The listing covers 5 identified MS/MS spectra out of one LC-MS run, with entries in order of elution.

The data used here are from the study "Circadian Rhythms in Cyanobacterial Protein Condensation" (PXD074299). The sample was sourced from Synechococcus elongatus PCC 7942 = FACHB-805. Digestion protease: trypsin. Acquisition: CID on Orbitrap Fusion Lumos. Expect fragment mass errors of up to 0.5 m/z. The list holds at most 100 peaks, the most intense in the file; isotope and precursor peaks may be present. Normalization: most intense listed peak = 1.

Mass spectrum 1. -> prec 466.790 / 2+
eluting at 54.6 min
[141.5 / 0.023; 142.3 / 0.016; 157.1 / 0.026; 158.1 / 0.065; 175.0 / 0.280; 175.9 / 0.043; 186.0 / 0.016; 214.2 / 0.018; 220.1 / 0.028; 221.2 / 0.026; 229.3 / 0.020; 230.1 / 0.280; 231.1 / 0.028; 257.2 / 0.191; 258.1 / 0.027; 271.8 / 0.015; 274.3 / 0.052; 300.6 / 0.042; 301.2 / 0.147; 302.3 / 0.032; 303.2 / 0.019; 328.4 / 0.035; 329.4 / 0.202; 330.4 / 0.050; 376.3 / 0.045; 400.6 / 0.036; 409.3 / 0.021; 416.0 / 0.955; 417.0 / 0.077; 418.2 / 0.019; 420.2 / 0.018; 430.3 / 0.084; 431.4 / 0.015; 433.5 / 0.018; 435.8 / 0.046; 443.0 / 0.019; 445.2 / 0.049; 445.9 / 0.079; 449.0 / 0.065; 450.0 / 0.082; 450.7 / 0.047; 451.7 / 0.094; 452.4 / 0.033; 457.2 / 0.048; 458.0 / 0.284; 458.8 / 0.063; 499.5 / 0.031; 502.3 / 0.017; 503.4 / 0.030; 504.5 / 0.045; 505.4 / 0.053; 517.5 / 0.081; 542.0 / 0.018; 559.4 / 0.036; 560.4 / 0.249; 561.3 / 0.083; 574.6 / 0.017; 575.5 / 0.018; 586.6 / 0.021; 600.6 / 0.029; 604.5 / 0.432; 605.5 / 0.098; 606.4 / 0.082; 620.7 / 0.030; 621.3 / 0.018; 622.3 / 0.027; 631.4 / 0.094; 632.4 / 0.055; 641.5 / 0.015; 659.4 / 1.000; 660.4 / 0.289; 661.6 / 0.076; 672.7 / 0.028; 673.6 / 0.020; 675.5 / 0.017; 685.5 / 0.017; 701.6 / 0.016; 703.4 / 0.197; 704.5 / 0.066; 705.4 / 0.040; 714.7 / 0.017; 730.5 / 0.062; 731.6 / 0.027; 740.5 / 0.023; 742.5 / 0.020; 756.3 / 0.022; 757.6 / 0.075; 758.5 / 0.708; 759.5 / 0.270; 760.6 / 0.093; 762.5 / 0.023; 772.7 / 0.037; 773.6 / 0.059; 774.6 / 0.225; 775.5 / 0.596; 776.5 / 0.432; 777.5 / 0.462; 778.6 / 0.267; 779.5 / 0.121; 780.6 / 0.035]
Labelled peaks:
| m/z | ion |
|---|---|
| 175.0 | y1 |
| 274.3 | y2 |
| 430.3 | y4 |
| 517.5 | y5 |
| 604.5 | y6 |
| 329.4 | b1 |
| 503.4 | b3 |
| 560.4 | b4 |
| 659.4 | b5 |
| 758.5 | b6 |
| 157.1 | y1-H2O |
| 158.1 | y1-NH3 |
| 257.2 | y2-NH3 |
| 740.5 | b6-H2O |
| 301.2 | a1 |
| 730.5 | a6 |
| 458.0 | p-H2O++ |
| 431.4 | y4 isotope |
| 561.3 | b4 isotope |
| 605.5 | y6 isotope |
| 660.4 | b5 isotope |
| 759.5 | b6 isotope |
Best hit: [TMT6plex]-VSSGVVR
Reliability: 0.98
Share of listed intensity explained: 43%
Precursor neutral mass: 931.565 Da
Residues whose order the peaks leave open: none

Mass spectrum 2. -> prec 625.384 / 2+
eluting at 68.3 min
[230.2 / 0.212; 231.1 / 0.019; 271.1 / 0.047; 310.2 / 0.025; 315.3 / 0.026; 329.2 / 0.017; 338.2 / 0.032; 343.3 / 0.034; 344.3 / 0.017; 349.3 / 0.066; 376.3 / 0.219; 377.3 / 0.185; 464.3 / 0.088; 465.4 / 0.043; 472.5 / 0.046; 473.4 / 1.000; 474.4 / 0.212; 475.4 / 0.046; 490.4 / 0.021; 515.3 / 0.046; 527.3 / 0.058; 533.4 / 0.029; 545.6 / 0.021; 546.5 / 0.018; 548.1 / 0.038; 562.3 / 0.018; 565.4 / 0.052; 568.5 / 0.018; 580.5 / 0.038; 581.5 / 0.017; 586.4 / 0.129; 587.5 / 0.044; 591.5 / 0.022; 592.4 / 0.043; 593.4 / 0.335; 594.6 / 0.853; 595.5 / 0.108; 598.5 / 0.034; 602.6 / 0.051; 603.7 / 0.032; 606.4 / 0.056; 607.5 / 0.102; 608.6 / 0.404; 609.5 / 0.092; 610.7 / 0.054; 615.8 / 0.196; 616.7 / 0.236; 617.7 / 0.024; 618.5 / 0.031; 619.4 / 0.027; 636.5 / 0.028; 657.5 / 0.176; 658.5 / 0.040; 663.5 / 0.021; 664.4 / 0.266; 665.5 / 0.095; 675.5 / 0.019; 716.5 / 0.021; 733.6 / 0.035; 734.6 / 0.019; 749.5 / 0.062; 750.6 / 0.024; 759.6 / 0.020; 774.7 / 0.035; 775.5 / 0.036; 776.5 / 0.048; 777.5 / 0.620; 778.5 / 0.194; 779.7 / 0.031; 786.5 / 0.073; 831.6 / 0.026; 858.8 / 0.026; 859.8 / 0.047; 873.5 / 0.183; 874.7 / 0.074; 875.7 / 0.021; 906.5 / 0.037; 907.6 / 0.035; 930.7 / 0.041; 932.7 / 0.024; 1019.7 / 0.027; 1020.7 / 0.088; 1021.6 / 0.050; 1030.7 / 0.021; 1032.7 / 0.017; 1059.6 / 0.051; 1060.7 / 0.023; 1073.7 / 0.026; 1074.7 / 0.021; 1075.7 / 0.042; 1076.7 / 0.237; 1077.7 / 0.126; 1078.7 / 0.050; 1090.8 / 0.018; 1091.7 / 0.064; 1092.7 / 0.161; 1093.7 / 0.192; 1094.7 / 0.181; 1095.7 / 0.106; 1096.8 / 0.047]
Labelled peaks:
| m/z | ion |
|---|---|
| 376.3 | y1 |
| 473.4 | y2 |
| 586.4 | y3 |
| 657.5 | y4 |
| 786.5 | y5 |
| 873.5 | y6 |
| 377.3 | b1 |
| 464.3 | b2 |
| 593.4 | b3 |
| 664.4 | b4 |
| 777.5 | b5 |
| 349.3 | a1 |
| 565.4 | a3 |
| 616.7 | p-H2O++ |
| 474.4 | y2 isotope |
| 587.5 | y3 isotope |
| 658.5 | y4 isotope |
| 665.5 | b4 isotope |
| 778.5 | b5 isotope |
| 874.7 | y6 isotope |
Best hit: [TMT6plex]-FSEALPK[TMT6plex]
Reliability: 0.99
Share of listed intensity explained: 45%
Precursor neutral mass: 1248.753 Da
Residues whose order the peaks leave open: none

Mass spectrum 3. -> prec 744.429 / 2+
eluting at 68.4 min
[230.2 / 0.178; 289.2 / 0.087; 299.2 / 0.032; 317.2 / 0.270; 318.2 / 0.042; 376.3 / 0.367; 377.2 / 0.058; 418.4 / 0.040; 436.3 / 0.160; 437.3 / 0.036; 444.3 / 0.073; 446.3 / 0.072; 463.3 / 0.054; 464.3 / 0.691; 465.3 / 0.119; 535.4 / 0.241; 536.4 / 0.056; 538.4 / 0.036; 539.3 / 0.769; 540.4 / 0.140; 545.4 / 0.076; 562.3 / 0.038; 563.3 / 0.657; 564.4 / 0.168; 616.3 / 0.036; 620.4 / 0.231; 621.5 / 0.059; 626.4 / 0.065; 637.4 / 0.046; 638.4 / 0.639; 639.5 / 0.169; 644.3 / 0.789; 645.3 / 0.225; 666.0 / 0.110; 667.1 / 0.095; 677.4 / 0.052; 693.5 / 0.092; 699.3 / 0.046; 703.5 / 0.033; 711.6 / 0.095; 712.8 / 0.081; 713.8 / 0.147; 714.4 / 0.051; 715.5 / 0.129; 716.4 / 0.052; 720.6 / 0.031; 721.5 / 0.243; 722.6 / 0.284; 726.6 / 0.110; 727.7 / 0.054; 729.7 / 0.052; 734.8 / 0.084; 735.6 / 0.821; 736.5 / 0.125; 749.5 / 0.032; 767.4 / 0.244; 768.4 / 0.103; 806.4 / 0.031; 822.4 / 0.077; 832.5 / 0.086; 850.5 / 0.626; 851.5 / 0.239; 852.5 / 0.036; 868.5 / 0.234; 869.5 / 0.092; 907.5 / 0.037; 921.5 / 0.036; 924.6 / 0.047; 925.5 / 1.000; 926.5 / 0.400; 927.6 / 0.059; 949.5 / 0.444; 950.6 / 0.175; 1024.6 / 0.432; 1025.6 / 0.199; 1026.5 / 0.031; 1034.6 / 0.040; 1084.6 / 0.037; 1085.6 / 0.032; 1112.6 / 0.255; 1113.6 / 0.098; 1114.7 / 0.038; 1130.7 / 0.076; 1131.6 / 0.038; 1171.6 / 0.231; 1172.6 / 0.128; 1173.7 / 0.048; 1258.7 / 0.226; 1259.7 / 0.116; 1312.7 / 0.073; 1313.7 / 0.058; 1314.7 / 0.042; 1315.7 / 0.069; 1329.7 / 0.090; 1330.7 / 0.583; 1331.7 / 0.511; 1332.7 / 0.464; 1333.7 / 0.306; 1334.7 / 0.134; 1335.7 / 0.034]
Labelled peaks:
| m/z | ion |
|---|---|
| 376.3 | y1 |
| 539.3 | y2 |
| 638.4 | y3 |
| 767.4 | y4 |
| 868.5 | y5 |
| 925.5 | y6 |
| 463.3 | y6++ |
| 1024.6 | y7 |
| 1171.6 | y8 |
| 317.2 | b1 |
| 464.3 | b2 |
| 563.3 | b3 |
| 620.4 | b4 |
| 721.5 | b5 |
| 850.5 | b6 |
| 949.5 | b7 |
| 1112.6 | b8 |
| 749.5 | y4-H2O |
| 907.5 | y6-H2O |
| 446.3 | b2-H2O |
| 545.4 | b3-H2O |
| 703.5 | b5-H2O |
| 832.5 | b6-H2O |
| 289.2 | a1 |
| 436.3 | a2 |
| 535.4 | a3 |
| 693.5 | a5 |
| 921.5 | a7 |
| 1084.6 | a8 |
| 735.6 | p-H2O++ |
| 377.2 | y1 isotope |
| 465.3 | b2 isotope |
| 540.4 | y2 isotope |
| 564.4 | b3 isotope |
| 639.5 | y3 isotope |
| 768.4 | y4 isotope |
| 869.5 | y5 isotope |
| 926.5 | y6 isotope |
| 950.6 | b7 isotope |
| 1025.6 | y7 isotope |
| 1113.6 | b8 isotope |
| 1172.6 | y8 isotope |
Best hit: [TMT6plex]-SFVGTEVYK[TMT6plex]
Reliability: 0.99
Share of listed intensity explained: 62%
Precursor neutral mass: 1486.843 Da
Residues whose order the peaks leave open: none

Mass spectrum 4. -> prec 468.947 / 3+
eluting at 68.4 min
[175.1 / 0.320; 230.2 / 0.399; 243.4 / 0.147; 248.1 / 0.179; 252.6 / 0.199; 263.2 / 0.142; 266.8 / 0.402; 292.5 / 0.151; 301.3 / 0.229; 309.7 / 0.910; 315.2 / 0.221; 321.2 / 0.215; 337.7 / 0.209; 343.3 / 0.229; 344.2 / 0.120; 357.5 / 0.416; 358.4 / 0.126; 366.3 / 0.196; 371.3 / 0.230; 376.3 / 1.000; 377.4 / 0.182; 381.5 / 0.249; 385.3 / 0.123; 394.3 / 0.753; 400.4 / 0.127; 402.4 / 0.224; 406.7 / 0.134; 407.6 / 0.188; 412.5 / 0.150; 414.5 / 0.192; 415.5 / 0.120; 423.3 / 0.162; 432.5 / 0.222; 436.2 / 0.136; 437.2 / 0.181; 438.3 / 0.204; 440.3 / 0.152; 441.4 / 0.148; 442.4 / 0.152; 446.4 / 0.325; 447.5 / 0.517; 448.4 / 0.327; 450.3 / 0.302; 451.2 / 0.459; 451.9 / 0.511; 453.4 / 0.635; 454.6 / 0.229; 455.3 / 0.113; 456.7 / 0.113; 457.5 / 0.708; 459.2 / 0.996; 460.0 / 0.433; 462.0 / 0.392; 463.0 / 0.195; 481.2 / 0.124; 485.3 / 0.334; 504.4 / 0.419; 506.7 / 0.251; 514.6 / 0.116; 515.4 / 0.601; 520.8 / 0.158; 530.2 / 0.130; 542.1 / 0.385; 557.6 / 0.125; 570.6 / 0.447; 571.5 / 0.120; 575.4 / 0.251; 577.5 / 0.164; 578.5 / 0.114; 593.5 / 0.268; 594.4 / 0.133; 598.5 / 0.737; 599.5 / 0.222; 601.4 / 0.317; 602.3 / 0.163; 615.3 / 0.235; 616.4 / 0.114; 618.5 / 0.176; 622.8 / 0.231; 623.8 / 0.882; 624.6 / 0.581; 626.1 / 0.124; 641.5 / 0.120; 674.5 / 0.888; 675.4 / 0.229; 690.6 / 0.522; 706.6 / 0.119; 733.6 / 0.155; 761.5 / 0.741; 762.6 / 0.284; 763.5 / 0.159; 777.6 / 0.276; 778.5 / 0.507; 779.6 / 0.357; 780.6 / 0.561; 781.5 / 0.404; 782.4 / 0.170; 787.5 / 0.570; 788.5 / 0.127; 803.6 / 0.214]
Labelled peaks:
| m/z | ion |
|---|---|
| 376.3 | y1 |
| 504.4 | y2 |
| 618.5 | y3 |
| 366.3 | y4++ |
| 301.3 | b1 |
| 674.5 | b4 |
| 787.5 | b5 |
| 394.3 | b5++ |
| 451.2 | b6++ |
| 515.4 | b7++ |
| 377.4 | y1 isotope |
| 675.4 | b4 isotope |
| 788.5 | b5 isotope |
Best hit: [TMT6plex]-AFPELNQK[TMT6plex]
Reliability: 0.90
Share of listed intensity explained: 19%
Precursor neutral mass: 1403.819 Da
Residues whose order the peaks leave open: F2-E4

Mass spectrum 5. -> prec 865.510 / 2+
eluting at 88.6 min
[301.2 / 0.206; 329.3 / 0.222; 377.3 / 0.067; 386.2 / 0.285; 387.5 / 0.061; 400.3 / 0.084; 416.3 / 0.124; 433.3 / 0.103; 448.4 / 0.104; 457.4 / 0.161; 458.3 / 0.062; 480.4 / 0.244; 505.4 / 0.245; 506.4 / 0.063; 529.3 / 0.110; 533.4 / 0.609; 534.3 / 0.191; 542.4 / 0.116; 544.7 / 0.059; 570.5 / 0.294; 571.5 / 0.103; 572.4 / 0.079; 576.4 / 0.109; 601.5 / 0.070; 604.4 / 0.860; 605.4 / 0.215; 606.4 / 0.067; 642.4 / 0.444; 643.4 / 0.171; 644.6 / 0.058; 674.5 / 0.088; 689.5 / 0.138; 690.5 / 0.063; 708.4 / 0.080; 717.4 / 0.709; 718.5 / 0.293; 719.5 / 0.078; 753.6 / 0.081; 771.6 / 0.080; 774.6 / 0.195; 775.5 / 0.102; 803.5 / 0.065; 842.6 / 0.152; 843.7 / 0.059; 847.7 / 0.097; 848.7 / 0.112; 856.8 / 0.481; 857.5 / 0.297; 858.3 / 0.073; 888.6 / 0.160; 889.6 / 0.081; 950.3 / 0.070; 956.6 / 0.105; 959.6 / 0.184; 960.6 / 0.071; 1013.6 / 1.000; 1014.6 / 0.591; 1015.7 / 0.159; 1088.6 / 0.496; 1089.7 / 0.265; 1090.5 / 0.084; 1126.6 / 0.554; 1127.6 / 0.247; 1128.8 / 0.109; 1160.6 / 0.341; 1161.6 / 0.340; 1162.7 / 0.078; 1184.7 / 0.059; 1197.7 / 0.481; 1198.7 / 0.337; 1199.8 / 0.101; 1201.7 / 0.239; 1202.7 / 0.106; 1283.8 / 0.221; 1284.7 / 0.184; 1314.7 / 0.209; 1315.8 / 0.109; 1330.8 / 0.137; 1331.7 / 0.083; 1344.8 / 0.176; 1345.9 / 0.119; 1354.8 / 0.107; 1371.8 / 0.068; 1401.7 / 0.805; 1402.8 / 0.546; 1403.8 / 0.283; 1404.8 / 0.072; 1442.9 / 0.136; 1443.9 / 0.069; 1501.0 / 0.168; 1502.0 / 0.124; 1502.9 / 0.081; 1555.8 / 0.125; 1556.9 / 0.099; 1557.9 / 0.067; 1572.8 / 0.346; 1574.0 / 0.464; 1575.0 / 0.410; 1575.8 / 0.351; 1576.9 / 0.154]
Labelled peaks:
| m/z | ion |
|---|---|
| 416.3 | y4 |
| 529.3 | y5 |
| 642.4 | y6 |
| 771.6 | y7 |
| 842.6 | y8 |
| 956.6 | y9 |
| 1013.6 | y10 |
| 1126.6 | y11 |
| 1197.7 | y12 |
| 1344.8 | y13 |
| 1401.7 | y14 |
| 329.3 | b1 |
| 386.2 | b2 |
| 533.4 | b3 |
| 604.4 | b4 |
| 717.4 | b5 |
| 774.6 | b6 |
| 888.6 | b7 |
| 959.6 | b8 |
| 1088.6 | b9 |
| 1201.7 | b10 |
| 1314.7 | b11 |
| 1371.8 | b12 |
| 1442.9 | b13 |
| 1555.8 | b14 |
| 377.3 | y7-H2O++ |
| 1184.7 | b10-NH3 |
| 1354.8 | b12-NH3 |
| 301.2 | a1 |
| 505.4 | a3 |
| 576.4 | a4 |
| 689.5 | a5 |
| 856.8 | p-H2O++ |
| 534.3 | b3 isotope |
| 605.4 | b4 isotope |
| 643.4 | y6 isotope |
| 718.5 | b5 isotope |
| 775.5 | b6 isotope |
| 843.7 | y8 isotope |
| 889.6 | b7 isotope |
| 960.6 | b8 isotope |
| 1014.6 | y10 isotope |
| 1089.7 | b9 isotope |
| 1127.6 | y11 isotope |
| 1198.7 | y12 isotope |
| 1202.7 | b10 isotope |
| 1315.8 | b11 isotope |
| 1345.9 | y13 isotope |
| 1402.8 | y14 isotope |
| 1443.9 | b13 isotope |
| 1556.9 | b14 isotope |
Best hit: [TMT6plex]-VGFAIGNAELIGALR
Reliability: 0.99
Share of listed intensity explained: 65%
Precursor neutral mass: 1729.005 Da
Residues whose order the peaks leave open: none